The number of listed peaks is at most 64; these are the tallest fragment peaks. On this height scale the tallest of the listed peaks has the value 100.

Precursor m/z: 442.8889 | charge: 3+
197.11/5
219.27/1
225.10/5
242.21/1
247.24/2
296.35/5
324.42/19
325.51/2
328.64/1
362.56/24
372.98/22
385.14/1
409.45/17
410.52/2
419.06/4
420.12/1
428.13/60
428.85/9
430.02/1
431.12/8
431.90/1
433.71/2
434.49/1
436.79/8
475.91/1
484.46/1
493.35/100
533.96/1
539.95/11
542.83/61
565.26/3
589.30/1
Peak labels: 372.98 is y6(2+); 436.79 is y7(2+) +Q; 493.35 is y8(2+) +I; 542.83 is y9(2+) +V; 362.56 is y9(3+); 225.10 is b2-H2O; 565.26 is b5-H2O
First choice: EIVIQSEEDHK, high, 90%
Calculated mass: 1325.6463 Da; Precursor mass error: -1.1 ppm; Intensity explained: 58%; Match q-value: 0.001; Observed mass: 1325.645 Da; Residues the ladder does not order: E1-I2, S6-K11

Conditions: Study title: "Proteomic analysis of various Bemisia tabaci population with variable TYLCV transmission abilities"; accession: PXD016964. Sample from Bemisia tabaci. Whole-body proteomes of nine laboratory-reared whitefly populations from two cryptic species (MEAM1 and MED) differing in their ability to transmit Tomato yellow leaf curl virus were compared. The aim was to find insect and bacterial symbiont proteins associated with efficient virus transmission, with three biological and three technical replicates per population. Sample details: material: whole adult insects; medium: cotton seedlings. The proteins underwent trypsin digestion. Note that the instrument was LTQ Orbitrap Velos. Fragments were measured at unit resolution, so match them within 0.5 m/z.